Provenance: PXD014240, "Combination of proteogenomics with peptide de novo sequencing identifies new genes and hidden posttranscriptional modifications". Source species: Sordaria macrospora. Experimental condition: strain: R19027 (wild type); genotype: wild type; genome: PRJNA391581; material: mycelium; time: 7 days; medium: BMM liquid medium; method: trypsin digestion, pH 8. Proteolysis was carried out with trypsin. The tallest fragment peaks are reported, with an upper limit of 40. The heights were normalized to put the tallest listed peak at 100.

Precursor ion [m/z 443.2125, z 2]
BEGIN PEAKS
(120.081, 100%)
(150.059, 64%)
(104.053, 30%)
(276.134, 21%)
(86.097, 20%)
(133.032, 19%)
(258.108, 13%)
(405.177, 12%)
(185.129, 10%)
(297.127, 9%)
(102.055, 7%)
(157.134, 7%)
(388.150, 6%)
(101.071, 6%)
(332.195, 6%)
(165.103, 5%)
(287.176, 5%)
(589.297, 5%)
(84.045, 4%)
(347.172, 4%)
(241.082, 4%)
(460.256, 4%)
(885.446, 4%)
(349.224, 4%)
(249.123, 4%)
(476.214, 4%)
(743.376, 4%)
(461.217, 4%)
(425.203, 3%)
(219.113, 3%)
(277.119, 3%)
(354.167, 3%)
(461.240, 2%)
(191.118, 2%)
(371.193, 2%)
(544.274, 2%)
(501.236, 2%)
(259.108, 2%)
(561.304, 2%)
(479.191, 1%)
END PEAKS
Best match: LAFQEFM
Probability: 0.95
Alternatives: none close
PTMs: none; Elemental formula: C42H60N8O11S; Theoretical neutral mass: 884.4102 Da; Error: +0.2 ppm; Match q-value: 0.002; Source protein: Enolase (SMACR_00379, A0A8S8ZQ61); Residues: 164-170; Taxon: Sordaria macrospora; Measured neutral mass: 884.410 Da; Cleavage: one end was not made by the enzyme; Residues the ladder does not order: L1-A2
Marked peaks: 84.045: immonium E-H2O; 86.097: immonium L/I; 101.071: immonium Q; 102.055: immonium E; 104.053: immonium M; 120.081: immonium F; 150.059: y(1); 157.134: a(2); 185.129: b(2); 191.118: internal AF-CO; 219.113: internal AF; 249.123: internal EF-CO; 258.108: internal QE; 259.108: internal EF-H2O; 276.134: internal FQ; 277.119: internal EF; 297.127: y(2); 332.195: b(3); 347.172: internal AFQ; 405.177: internal FQE; 460.256: b(4); 476.214: internal AFQE; 561.304: a(5); 589.297: b(5)